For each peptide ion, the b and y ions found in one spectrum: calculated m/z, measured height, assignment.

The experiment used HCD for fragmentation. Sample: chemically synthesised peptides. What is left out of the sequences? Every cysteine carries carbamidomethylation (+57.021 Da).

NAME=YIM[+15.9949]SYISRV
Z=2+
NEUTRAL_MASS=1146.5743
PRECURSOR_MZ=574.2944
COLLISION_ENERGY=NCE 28
m/z | intensità | assegnazione
871.4342 | 100 | y7
724.3988 | 57 | y6
277.1547 | 27 | b2
474.3035 | 24 | y4
637.3668 | 20 | y5
436.2207 | 18 | y7++
424.1901 | 13 | b3
361.2194 | 13 | y3
492.7628 | 10 | y8++
984.5182 | 5 | y8
511.2221 | 4 | b4
274.1874 | 2 | y2
118.0863 | 2 | y1

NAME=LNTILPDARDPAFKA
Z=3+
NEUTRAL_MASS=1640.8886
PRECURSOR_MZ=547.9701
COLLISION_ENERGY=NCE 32
m/z | intensità | assegnazione
544.2802 | 100 | y10++
600.8222 | 74 | y11++
1087.5531 | 65 | y10
533.3082 | 63 | y5
228.1343 | 58 | b2
438.2403 | 58 | y8++
218.1499 | 42 | y2
329.1819 | 38 | b3
183.1128 | 31 | y3++
707.8881 | 27 | y13++
657.3643 | 17 | y12++
875.4734 | 16 | y8
365.2183 | 13 | y3
1200.6372 | 11 | y11
764.9095 | 9 | y14++
442.2660 | 7 | b4
990.5003 | 6 | y9
402.7218 | 4 | y7++
712.8802 | 2 | b13++
495.7538 | 2 | y9++
648.3351 | 2 | y6
555.3501 | 1 | b5

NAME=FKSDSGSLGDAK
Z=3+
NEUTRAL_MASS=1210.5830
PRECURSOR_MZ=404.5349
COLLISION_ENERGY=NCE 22
m/z | intensità | assegnazione
390.1983 | 100 | y4
218.1499 | 40 | y2
503.2824 | 39 | y5
709.3151 | 30 | b7
590.3144 | 16 | y6
252.1448 | 15 | y5++
622.2831 | 13 | b6
355.1612 | 9 | b7++
532.7646 | 6 | y11++
295.6609 | 6 | y6++
647.3359 | 5 | y7
147.1128 | 5 | y1
276.1707 | 5 | b2
311.6452 | 4 | b6++
333.1768 | 4 | y3
478.2296 | 4 | b4
565.2617 | 4 | b5
283.1345 | 3 | b5++
734.3679 | 1 | y8
239.6185 | 1 | b4++
411.7032 | 1 | b8++
497.7274 | 1 | b10++
324.1716 | 1 | y7++
363.2027 | 1 | b3
195.6028 | 1 | y4++
367.6876 | 1 | y8++
440.2140 | 1 | b9++
879.4207 | 1 | b9
822.3992 | 1 | b8
936.4269 | 1 | y10